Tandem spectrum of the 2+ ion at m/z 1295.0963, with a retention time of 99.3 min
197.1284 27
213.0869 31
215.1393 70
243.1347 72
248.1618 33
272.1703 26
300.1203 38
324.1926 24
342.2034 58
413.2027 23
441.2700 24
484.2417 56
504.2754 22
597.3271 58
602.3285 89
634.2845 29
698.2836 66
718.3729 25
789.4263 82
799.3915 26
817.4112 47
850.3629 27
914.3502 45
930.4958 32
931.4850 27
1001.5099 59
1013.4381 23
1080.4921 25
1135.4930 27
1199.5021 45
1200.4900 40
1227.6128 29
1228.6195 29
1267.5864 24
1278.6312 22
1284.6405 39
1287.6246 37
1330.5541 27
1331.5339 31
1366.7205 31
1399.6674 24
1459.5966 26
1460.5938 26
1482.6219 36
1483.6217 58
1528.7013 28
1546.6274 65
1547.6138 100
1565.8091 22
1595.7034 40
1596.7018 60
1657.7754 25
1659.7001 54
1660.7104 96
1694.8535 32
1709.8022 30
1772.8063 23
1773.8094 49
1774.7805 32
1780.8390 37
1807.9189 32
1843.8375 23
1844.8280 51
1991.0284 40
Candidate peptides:
  YGLPDSLAILSEMGEVTDGMM[Oxidation]DTK: 0.50
  YGLPDSLAILSEMGEVTDGM[Oxidation]MDTK: 0.35
From protein: PAT complex subunit CCDC47 (CCDC47, Q96A33) | Species: Homo sapiens | Neutral mass: 2588.178 Da
Annotated peaks for the first candidate: 248.16 is y2, 300.12 is internal-PDS, 484.24 is internal-PDSLA, 597.33 is internal-PDSLAI, 698.28 is y6, 789.43 is a8, 799.39 is b8-H2O, 817.41 is b8, 850.36 is y8-CH4SO, 914.35 is y8, 930.50 is b9, 1013.44 is y9, 1199.50 is y11, 1330.55 is y12, 1459.60 is y13, 1460.59 is y13 isotope, 1482.62 is y14-CH4SO, 1483.62 is y14-CH4SO isotope, 1546.63 is y14, 1595.70 is y15-CH4SO, 1596.70 is y15-CH4SO isotope, 1659.70 is y15, 1660.71 is y15 isotope, 1772.81 is y16, 1843.84 is y17

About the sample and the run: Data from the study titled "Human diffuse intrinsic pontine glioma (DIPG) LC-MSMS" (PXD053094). Organism(s): Homo sapiens. Digestion protease: trypsin. Tandem mass spectra were obtained on Q Exactive HF by means of HCD fragmentation.